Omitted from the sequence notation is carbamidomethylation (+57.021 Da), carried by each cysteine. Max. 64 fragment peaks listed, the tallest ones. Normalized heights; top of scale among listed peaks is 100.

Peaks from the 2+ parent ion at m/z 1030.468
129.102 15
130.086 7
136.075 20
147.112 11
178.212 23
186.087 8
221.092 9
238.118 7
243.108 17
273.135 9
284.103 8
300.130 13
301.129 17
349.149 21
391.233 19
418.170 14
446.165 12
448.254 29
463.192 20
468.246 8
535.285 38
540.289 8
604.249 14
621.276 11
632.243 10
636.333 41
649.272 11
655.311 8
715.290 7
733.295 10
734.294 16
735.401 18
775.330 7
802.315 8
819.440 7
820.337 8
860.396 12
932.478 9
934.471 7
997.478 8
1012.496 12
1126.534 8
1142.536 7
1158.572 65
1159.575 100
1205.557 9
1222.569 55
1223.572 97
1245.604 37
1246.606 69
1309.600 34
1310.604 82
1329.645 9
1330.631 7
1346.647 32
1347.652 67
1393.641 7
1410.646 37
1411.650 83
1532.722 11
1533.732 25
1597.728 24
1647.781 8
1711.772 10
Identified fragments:
147.112: y1 +K
391.233: y3 +PF
448.254: y4 +G
535.285: y5 +S
636.333: y6 +T
735.401: y7 +V
1222.569: y11
1309.600: y12 +S
655.311: y12++
1410.646: y13 +T
221.092: b2 +YG
349.149: b3 +Q
463.192: b4 +N
649.272: b5 +W
129.102: y1-H2O
130.086: y1-NH3
932.478: y9-CH4SO
1158.572: y11-CH4SO
1205.557: y11-NH3
1245.604: y12-CH4SO
1346.647: y13-CH4SO
1532.722: y14-CH4SO
446.165: b4-NH3
632.243: b5-NH3
733.295: b6-NH3
621.276: a5
300.130: GQN internal
136.075: imm. Y
734.294: b6-NH3 M+1
1159.575: y11-CH4SO M+1
1223.572: y11 M+1
1246.606: y12-CH4SO M+1
1310.604: y12 M+1
1347.652: y13-CH4SO M+1
1411.650: y13 M+1
1533.732: y14-CH4SO M+1
Peptide: YGQNWTSPENM[Oxidation]VTSGPFK with an M+1 precursor
Estimated probability: 0.60
Lower-ranked matches: YGQNWTSPEN[Deamidated]M[Oxidation]VTSGPFK [0.25]
Either deamidation, or the instrument picked a heavier isotope.

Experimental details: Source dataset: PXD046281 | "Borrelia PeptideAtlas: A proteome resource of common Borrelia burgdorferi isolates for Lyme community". Species sampled: Borreliella burgdorferi. Conditions of this sample: run type: fraction series; strain: B31-5A4; extract: total proteome, high pH reversed-phase fractionation; fraction: fraction 4.